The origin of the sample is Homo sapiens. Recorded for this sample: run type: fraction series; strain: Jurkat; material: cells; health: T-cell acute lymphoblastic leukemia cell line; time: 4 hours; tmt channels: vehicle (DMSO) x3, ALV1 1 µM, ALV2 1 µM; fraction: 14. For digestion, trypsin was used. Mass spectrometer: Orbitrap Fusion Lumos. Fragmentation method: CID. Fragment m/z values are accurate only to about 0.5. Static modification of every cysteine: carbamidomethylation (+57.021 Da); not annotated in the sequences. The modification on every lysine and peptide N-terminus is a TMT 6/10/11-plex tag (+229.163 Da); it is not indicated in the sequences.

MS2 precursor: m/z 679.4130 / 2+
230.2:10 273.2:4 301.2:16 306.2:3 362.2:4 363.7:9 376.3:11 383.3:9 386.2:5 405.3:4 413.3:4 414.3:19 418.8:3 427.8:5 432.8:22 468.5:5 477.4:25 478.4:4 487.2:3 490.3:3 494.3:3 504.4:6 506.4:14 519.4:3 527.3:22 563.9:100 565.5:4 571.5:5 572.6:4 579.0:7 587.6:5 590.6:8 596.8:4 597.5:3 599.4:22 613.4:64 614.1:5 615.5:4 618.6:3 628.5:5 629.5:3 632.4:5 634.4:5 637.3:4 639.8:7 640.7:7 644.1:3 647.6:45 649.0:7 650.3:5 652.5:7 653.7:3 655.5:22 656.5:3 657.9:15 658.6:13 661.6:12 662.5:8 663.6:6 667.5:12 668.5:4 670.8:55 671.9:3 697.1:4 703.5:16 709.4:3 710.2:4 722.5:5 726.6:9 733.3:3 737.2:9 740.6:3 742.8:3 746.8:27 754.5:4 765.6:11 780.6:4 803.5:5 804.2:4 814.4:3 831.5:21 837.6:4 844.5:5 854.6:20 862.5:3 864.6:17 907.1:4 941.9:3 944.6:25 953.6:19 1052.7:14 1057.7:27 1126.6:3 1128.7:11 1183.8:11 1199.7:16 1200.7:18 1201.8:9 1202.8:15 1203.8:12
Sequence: ALLQAQVVMR (firm, 99%)
Modifications: only the fixed ones
Chemical formula: C57[13C]4H109N16[15N]O15S
Monoisotopic mass: 1356.8114 Da
Mass error: +0.0 ppm
Explained intensity: 30%
Bond coverage: 9 of 9
Precursor neutral mass: 1356.811 Da
Termini: one end was not made by the enzyme
Peak assignments: {"306.2": "y2", "405.3": "y3", "504.4": "y4", "632.4": "y5", "703.5": "y6", "831.5": "y7", "944.6": "y8", "1057.7": "y9", "301.2": "b1", "414.3": "b2", "527.3": "b3", "655.5": "b4", "726.6": "b5", "854.6": "b6", "953.6": "b7", "1052.7": "b8", "1183.8": "b9", "814.4": "y7-NH3", "837.6": "b6-NH3", "273.2": "a1", "670.8": "p-H2O^2", "656.5": "b4 13C"}